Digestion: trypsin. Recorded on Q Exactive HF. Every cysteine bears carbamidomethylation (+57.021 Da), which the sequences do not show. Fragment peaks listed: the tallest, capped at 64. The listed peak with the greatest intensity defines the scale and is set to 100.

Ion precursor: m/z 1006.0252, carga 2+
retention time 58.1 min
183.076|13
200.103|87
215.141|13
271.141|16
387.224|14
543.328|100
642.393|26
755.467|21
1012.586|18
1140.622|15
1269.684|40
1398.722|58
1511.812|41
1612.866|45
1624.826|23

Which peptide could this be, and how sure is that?
AQAQTLEEQEQLVRPTIG
Est. probability: 0.99

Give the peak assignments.
183.076 (b2-NH3), 200.103 (b2), 215.141 (internal-TL), 271.141 (b3), 387.224 (y4), 543.328 (y5), 642.393 (y6), 755.467 (y7), 1012.586 (y9), 1140.622 (y10), 1269.684 (y11), 1398.722 (y12), 1511.812 (y13), 1612.866 (y14), 1624.826 (b14)

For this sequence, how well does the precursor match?
The mass error is -1.2 ppm, as the calculated m/z is 1006.0264.